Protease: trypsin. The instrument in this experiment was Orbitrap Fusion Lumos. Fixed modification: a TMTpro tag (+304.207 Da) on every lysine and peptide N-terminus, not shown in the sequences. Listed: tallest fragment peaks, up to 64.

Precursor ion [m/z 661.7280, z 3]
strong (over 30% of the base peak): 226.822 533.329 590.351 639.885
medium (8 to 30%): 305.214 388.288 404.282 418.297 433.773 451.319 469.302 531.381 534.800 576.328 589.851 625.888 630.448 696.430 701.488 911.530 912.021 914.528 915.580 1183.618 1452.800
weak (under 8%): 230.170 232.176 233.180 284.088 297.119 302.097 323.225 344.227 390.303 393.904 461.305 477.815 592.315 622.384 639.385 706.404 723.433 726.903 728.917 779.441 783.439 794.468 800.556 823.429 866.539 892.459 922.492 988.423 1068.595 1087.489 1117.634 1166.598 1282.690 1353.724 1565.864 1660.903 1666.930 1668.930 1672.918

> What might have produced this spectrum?
1) LIVAVN(+0.98)SDASTKR - 0.99

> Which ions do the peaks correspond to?
y5 (866.539), y5²⁺ (433.773), y7 (1068.595), y7²⁺ (534.800), y8 (1183.618), y8²⁺ (592.315), y9 (1282.690), y10 (1353.724), y11 (1452.800), y11²⁺ (726.903), y12 (1565.864), y12²⁺ (783.439), b1 (418.297), b2 (531.381), b3 (630.448), b4 (701.488), b5 (800.556), b6 (915.580), b8 (1117.634), y8-NH3 (1166.598), a1 (390.303), tag ion (305.214)